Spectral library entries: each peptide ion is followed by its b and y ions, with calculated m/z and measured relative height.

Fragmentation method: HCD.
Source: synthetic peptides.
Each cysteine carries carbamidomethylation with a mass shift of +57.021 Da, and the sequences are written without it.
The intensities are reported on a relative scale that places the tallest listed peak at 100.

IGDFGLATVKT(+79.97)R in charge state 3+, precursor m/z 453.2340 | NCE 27
171.1128	49	b2
175.1190	22	y1
286.1397	27	b3
342.6757	5	y5^2
378.1942	6	y6^2
433.2082	6	b4
434.7362	5	y7^2
463.2470	22	y8^2
490.2296	29	b5
536.7812	29	y9^2
583.2963	18	y4
594.2946	18	y10^2
622.8054	100	y11^2
684.3440	33	y5
755.3811	50	y6
868.4652	8	y7
925.4866	13	y8

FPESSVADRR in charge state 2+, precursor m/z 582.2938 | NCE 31
175.1190	36	y1
245.1284	9	b2
331.2201	82	y2
374.1711	9	b3
395.7119	36	y7^2
460.2332	18	y8^2
508.7596	100	y9^2
833.3676	36	b8
989.4687	9	b9

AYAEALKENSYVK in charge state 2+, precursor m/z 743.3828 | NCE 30
147.1128	53	y1
235.1077	100	b2
246.1812	39	y2
306.1448	53	b3
409.2445	10	y3
434.2322	6	y7^2
435.1874	34	b4
490.7742	5	y8^2
496.2766	10	y4
506.2245	28	b5
526.2928	19	y9^2
539.2642	4	b10^2
590.8140	28	y10^2
610.3195	25	y5
619.3086	18	b6
626.3326	96	y11^2
707.8643	38	y12^2
739.3621	53	y6
747.4036	2	b7
867.4570	75	y7
876.4462	11	b8
980.5411	56	y8
990.4891	7	b9
1051.5782	72	y9
1077.5211	25	b10
1180.6208	42	y10
1240.5845	16	b11
1251.6580	57	y11
1339.6528	11	b12